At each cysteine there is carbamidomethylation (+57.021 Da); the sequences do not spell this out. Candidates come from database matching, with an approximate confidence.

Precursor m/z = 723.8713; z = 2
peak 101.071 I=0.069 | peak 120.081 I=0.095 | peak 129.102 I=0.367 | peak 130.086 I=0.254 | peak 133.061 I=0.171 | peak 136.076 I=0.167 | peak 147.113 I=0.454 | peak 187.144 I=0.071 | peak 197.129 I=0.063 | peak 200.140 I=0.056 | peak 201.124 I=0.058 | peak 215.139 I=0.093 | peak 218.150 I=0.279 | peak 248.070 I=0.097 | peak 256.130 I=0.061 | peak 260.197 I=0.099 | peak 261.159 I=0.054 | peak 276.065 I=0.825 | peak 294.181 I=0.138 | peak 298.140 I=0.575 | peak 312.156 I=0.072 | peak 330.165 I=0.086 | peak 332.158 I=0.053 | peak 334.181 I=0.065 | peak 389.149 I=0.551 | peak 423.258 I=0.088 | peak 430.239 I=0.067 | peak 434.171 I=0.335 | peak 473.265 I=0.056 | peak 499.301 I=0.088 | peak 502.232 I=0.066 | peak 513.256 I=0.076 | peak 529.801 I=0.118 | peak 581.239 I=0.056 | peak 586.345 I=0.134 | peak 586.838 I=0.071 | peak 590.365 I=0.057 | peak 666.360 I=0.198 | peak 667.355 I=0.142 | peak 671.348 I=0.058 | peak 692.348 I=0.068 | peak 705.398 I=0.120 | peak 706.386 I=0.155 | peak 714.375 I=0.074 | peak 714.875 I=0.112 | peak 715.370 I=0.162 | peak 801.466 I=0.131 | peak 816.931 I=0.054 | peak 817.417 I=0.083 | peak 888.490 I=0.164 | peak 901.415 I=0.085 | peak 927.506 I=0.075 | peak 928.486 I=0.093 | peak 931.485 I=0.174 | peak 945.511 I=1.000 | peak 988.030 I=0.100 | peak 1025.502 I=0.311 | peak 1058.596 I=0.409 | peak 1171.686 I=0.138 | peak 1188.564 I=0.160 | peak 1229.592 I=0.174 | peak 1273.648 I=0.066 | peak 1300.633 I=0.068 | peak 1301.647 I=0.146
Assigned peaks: y1 +K (147.113) | y2 +A (218.150) | y8 (888.490) | y9 +G (945.511) | y10 +I (1058.596) | y10++ (529.801) | y11 +L (1171.686) | y11++ (586.345) | y12++ +C (666.360) | b2 +DC (276.065) | b3 +L (389.149) | b4 +I (502.232) | b11 (1229.592) | b12 +A (1300.633) | y1-H2O (129.102) | y1-NH3 (130.086) | y2-H2O (200.140) | y2-NH3 (201.124) | y3-NH3 (330.165) | y9-H2O (927.506) | y9-NH3 (928.486) | a2 (248.070) | Imm-Q (101.071)
Rank 1: DCLIGSGQRIEAK [99%]
Monoisotopic mass: 1445.7297 Da; Error: -1.1 ppm; Protein match: Translation initiation factor eIF2B subunit gamma (EIF2B3, Q9NR50); Residues: 423-435; Precursor neutral mass: 1445.728 Da; Order not shown by the fragments: S6-E11

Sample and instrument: Species of origin: Homo sapiens. Experimental condition: method: Q Exactive, LC-MS/MS. Proteins were subjected to digestion with trypsin. Ion dissociation was performed by HCD.